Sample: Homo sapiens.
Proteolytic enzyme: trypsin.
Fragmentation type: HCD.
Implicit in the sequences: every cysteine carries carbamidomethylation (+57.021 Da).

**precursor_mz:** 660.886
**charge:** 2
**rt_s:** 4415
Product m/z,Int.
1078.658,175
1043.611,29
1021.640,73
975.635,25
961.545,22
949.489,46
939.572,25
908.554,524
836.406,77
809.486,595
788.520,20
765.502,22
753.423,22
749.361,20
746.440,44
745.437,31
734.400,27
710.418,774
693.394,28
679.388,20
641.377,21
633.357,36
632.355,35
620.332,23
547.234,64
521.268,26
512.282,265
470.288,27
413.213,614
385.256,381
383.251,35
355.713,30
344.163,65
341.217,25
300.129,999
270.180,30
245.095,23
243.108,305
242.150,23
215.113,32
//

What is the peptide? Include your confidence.
(carb)-GAAGLVVPLDPLR
Est. probability: 99%

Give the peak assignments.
{"a3": 215.113, "internal AGL": 242.150, "b3": 243.108, "internal GLV": 270.180, "b4": 300.129, "internal AGLV": 341.217, "y6^2": 355.713, "y3": 385.256, "b5": 413.213, "b6": 512.282, "y6-NH3": 693.394, "y6": 710.418, "y7": 809.486, "y8": 908.554, "y9": 1021.640, "y10": 1078.658}

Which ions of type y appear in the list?
y3, y6, y7, y8, y9 and y10.